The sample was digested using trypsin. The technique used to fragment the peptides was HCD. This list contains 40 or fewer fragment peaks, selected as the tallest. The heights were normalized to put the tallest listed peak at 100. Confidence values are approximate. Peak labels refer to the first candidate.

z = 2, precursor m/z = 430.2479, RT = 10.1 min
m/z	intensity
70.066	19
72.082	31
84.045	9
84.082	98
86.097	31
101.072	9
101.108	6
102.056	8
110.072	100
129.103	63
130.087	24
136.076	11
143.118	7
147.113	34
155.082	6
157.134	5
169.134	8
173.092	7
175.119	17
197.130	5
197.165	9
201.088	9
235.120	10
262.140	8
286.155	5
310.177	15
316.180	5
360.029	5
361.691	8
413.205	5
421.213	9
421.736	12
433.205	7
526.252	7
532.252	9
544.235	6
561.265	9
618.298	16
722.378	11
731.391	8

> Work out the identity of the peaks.
y1 147.113
y2 262.140
y5 618.298
y6 731.391
y1-H2O 129.103
y1-NH3 130.087
a1 101.108
prec-NH3++ 421.736
imm(V) 72.082
imm(E-H2O) 84.045
imm(K-NH3) 84.082
imm(L/I) 86.097
imm(Q) 101.072
imm(E) 102.056

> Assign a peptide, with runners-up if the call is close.
KIEQVDK
Confidence in the match: very strong